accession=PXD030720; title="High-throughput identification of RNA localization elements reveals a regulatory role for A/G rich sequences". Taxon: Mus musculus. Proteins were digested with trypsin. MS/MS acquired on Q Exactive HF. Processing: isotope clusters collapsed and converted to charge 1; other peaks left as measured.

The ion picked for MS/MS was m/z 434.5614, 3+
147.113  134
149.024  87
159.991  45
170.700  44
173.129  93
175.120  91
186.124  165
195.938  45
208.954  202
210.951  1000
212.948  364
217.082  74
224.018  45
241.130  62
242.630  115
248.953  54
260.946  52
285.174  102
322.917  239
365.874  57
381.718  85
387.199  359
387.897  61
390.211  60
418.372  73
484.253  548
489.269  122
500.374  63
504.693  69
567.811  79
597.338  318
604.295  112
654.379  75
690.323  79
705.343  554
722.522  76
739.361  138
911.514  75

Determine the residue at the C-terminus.
K = lysine.

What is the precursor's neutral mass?
It comes to 1300.662 Da, via (m/z − 1.00728) × 3.

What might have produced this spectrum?
TREPITDNVEK (very high)

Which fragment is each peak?
- 147.113: y1
- 241.130: b2-NH3
- 242.630: b4++
- 387.199: b3
- 484.253: b4
- 489.269: y4
- 597.338: b5
- 604.295: y5
- 705.343: y6

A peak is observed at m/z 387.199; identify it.
It is b3 at m/z 387.199: the first 3 residues (TRE), charge 1+.

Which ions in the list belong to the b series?
b3, b4 and b5.